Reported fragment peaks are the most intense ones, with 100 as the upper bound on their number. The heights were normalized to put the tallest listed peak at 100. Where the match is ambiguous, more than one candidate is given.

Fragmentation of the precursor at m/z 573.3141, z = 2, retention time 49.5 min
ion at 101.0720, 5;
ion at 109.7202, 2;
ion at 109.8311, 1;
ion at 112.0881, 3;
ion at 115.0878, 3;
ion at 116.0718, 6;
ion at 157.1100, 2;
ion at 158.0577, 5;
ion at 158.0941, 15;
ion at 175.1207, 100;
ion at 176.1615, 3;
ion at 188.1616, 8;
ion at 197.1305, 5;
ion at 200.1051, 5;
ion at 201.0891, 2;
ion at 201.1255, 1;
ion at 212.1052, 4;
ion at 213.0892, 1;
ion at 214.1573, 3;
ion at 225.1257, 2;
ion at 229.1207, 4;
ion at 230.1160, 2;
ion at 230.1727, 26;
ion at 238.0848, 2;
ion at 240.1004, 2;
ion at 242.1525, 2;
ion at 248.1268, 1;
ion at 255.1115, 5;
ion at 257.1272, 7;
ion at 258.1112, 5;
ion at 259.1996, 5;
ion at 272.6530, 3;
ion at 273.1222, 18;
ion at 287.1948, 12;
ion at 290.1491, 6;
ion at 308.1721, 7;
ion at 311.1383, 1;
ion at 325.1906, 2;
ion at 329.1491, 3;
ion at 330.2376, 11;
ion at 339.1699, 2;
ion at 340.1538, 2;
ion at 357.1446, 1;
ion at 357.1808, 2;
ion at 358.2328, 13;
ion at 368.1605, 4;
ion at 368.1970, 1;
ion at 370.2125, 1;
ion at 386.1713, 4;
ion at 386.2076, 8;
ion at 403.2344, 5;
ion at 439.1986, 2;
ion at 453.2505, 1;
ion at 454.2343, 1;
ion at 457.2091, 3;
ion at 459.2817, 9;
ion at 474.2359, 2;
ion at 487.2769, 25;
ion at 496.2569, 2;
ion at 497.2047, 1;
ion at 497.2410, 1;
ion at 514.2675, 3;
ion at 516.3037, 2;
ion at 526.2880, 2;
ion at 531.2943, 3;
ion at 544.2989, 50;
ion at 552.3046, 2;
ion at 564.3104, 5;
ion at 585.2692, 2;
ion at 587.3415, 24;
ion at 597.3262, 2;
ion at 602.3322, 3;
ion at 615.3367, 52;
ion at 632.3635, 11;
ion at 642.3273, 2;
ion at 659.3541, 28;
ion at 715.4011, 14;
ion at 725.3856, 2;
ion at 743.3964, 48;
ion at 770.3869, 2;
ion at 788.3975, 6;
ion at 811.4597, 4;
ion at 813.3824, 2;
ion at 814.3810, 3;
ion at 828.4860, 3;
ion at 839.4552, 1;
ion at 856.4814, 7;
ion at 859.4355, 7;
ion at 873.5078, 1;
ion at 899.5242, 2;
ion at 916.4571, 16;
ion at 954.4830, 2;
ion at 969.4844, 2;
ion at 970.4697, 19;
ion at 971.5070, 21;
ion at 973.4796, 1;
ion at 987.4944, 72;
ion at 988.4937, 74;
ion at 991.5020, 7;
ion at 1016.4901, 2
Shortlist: {"[TMT6plex]-GAEGAQLDR": "99%"}
Modified residues: a TMT 6/10/11-plex tag on the N-terminus
Formula: C44[13C]4H81N14[15N]O17
Calculated monoisotopic mass: 1144.6039 Da
Error: +8.5 ppm
Bond coverage: 8 of 8
Order not fixed by the main ion series: none
Identified fragments:
  101.07 Imm-Q
  112.09 Imm-R-NH3
  157.11 y1-H2O
  158.09 y1-NH3
  175.12 y1
  200.11 internal AQ
  201.09 internal AE
  201.13 internal LD-CO
  214.16 internal QL-CO
  229.12 internal LD
  230.17 whole tag
  240.10 internal AEG-H2O
  242.15 internal QL
  257.13 internal GAQ
  258.11 internal AEG
  259.20 a1
  273.12 y2-NH3
  287.19 b1
  290.15 y2
  329.15 internal AEGA
  330.24 a2
  357.18 internal QLD
  358.23 b2
  370.21 internal GAQL
  386.17 internal EGAQ
  386.21 y3-NH3
  403.23 y3
  459.28 a3
  487.28 b3
  514.27 y4-NH3
  516.30 a4
  526.29 b4-H2O
  531.29 y4
  544.30 b4
  564.31 precursor-H2O++
  587.34 a5
  597.33 b5-H2O
  602.33 y5
  615.34 b5
  642.33 y6-NH3
  659.35 y6
  715.40 a6
  725.39 b6-H2O
  743.40 b6
  770.39 y7-H2O
  788.40 y7
  828.49 a7
  839.46 b7-NH3
  856.48 b7
  859.44 y8
  954.48 b8-NH3
  971.51 b8

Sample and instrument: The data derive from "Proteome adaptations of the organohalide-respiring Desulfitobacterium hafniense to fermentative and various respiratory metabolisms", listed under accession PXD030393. organism=Desulfitobacterium hafniense DCB-2. Conditions of this sample: strain: DCB-2; material: cells; extract: OFF-Gel peptide fraction; fraction: 01. For digestion, trypsin was used. The mass spectrometer used was Orbitrap Fusion Lumos, with HCD as the fragmentation method.